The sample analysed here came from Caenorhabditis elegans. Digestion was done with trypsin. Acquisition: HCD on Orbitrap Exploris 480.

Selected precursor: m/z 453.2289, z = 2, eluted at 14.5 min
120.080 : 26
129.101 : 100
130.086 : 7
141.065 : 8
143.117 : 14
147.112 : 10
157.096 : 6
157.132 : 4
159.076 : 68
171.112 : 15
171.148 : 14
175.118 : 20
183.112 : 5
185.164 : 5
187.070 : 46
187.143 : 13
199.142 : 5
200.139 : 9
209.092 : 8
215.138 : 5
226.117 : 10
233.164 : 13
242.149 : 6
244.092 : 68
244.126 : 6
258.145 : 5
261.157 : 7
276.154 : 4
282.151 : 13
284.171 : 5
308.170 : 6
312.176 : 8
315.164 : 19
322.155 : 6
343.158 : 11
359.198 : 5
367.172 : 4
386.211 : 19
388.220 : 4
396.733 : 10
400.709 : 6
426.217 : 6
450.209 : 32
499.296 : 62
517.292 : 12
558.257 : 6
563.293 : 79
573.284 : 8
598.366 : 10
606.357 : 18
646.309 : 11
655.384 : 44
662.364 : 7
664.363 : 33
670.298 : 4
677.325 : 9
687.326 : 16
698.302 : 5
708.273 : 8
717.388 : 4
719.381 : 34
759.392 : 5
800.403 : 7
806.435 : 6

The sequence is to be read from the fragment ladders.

Neutral precursor mass: 904.443 Da, from m/z 453.2289 at charge 2+.

y series from the C-terminal end, starting value H2O + H+ (19.018):
y1 175.118: +156.100 = R
y2 322.155: +147.037 = M(+15.99)
y3 450.209: +128.054 = Q
y4 563.293: +113.084 = L/I
y5 662.364: +99.071 = V
y6 719.381: +57.017 = G
Gap between the last y ion and the whole peptide (MH+): 186.07 = a gap that may be W, or A + D, or E + G (this step gives no order)

Stepping through the b ions from the N-terminus, beginning from a proton (1.007):
b(n) 187.070: +186.063 = a gap that may be W, or A + D, or E + G (this step gives no order)
b(n) 244.092: +57.022 = G
b(n) 343.158: +99.066 = V

Combined: [186.063 Da]GVLQM[Oxidation]R. These steps give only the mass of each gap. L is written for L/I.

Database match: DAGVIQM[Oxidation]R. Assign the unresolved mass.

186.063 Da is DA, whose residues add up to 186.064.
Calculated mass 904.444 Da; observed 904.443 Da.

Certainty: 99%
Peak assignments: 175.12 = y1, 322.16 = y2, 450.21 = y3, 563.29 = y4, 282.15 = y4++, 662.36 = y5, 719.38 = y6, 187.07 = b2, 244.09 = b3, 343.16 = b4, 386.21 = y3-CH4SO, 499.30 = y4-CH4SO, 598.37 = y5-CH4SO, 655.38 = y6-CH4SO, 159.08 = a2, 315.16 = a4